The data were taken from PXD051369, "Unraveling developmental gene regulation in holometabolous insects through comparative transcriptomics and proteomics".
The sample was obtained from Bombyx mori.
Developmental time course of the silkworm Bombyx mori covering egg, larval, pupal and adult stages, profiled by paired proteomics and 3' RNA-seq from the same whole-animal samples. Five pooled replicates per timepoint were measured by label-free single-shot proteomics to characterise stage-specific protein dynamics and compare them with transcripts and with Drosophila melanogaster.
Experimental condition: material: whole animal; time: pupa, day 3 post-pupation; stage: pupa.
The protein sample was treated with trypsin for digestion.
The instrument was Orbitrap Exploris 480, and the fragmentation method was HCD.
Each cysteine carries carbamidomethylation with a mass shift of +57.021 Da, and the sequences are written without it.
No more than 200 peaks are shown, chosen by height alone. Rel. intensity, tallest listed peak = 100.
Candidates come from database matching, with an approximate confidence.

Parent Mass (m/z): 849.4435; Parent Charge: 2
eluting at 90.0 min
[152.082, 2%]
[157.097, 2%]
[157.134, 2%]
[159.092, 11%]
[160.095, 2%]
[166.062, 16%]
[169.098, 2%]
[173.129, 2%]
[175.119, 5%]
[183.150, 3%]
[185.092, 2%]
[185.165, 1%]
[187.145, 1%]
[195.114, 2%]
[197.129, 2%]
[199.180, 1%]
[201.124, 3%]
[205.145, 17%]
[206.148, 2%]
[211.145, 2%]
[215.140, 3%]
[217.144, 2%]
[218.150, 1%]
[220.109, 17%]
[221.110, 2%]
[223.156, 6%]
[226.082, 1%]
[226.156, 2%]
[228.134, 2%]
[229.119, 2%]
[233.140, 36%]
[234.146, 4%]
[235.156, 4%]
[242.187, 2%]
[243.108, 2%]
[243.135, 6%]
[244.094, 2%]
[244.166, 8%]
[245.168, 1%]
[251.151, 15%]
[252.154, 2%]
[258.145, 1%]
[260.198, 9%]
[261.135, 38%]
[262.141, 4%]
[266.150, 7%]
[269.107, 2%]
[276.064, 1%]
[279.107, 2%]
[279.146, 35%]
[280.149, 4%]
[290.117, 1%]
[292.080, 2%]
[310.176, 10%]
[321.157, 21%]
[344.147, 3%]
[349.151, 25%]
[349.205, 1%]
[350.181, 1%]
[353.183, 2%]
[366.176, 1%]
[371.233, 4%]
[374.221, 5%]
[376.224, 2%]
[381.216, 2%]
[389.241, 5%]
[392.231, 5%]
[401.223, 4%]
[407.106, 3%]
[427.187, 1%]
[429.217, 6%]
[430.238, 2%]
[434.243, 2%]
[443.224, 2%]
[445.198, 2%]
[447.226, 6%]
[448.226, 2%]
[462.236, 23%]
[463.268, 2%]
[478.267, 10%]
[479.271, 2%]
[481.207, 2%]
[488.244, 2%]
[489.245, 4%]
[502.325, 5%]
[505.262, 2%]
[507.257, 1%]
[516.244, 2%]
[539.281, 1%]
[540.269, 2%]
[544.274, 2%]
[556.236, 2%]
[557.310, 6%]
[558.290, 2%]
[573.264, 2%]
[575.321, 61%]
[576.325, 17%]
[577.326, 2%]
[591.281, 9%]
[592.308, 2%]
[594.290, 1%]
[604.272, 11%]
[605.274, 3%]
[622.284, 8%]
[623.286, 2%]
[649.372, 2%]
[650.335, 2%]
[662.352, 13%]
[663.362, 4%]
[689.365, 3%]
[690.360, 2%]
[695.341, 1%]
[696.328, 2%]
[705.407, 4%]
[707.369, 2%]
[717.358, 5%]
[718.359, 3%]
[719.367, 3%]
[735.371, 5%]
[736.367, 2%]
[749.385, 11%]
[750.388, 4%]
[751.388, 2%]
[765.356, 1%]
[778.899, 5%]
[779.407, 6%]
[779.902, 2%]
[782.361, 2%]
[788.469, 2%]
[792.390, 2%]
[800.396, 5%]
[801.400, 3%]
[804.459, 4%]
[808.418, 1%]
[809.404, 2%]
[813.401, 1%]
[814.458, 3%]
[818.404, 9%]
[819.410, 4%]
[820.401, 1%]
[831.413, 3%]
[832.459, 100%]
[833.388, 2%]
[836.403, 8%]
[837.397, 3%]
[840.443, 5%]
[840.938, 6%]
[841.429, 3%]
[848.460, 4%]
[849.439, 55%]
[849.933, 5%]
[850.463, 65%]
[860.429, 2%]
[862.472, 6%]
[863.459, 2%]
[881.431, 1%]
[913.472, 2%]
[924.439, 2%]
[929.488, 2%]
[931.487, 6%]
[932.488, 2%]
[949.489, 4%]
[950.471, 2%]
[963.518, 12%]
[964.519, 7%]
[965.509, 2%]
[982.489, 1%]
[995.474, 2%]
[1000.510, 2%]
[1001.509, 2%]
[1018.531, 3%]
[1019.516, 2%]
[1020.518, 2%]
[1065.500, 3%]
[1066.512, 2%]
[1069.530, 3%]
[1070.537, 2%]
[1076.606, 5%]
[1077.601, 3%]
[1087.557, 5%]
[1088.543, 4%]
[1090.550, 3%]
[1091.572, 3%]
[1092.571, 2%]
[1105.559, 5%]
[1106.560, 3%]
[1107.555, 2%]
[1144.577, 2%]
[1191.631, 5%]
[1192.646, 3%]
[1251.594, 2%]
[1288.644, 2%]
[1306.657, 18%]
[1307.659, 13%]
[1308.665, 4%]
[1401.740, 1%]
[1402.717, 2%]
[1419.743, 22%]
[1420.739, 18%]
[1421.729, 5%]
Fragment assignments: 575.321 [y5], 849.439 [parent^2+], 261.135 [b2-H2O], 279.146 [b2], 1419.743 [y13], 1420.739 [y13 isotope], 1306.657 [y12], 576.325 [y5 isotope], 251.151 [a2], 1307.659 [y12 isotope], 662.352 [y6], 963.518 [y9], 604.272 [b5-H2O], 749.385 [y7], 478.267 [y4], 310.176 [y2], 818.404 [b7-H2O], 622.284 [b5], 266.150 [internal PPA], 964.519 [y9 isotope], 840.938 [parent-NH3^2+], 862.472 [y8], 931.487 [b8-H2O], 779.407 [y14^2+ isotope], 429.217 [internal PPAY], 840.443 [parent-H2O^2+], 1076.606 [y10], 717.358 [b6-H2O], 1191.631 [y11], 778.899 [y14^2+], 374.221 [b3-H2O], 849.933 [parent^2+ isotope], 735.371 [b6], 392.231 [b3], 1105.559 [b10-H2O], 1308.665 [y12 2nd isotope], 750.388 [y7 isotope], 262.141 [b2-H2O isotope], 819.410 [b7-H2O isotope], 489.245 [b4-H2O], 280.149 [b2 isotope], 949.489 [b8], 1018.531 [b9-H2O], 201.124 [internal LS], 605.274 [b5-H2O isotope], 1077.601 [y10 isotope], 1106.560 [b10-H2O isotope], 718.359 [b6-H2O isotope], 215.140 [internal IT], 344.147 [internal IDD], 577.326 [y5 2nd isotope], 558.290 [y5-NH3], 169.098 [internal PA], 481.207 [internal HIDD], 779.902 [y14^2+ 2nd isotope], 932.488 [b8-H2O isotope], 751.388 [y7 2nd isotope], 623.286 [b5 isotope], 185.092 [internal SP], 197.129 [internal IT-H2O], 173.129 [internal LS-CO], 650.335 [b12-H2O^2+], 479.271 [y4 isotope], 381.216 [y3], 229.119 [internal ID], 195.114 [internal PP], 445.198 [internal DDIT], 252.154 [a2 isotope], 1402.717 [y13-NH3], 1288.644 [y12-H2O], 353.183 [internal SPPA], 1107.555 [b10-H2O 2nd isotope], 157.097 [internal SP-CO], 187.145 [internal IT-CO], 366.176 [internal HID], 594.290 [a5], 1401.740 [y13-H2O], 507.257 [b4]
Best candidate: [+42.0106]-VHIDDITLSSPPAYK
Assignment confidence: medium
Alternative assignments: none close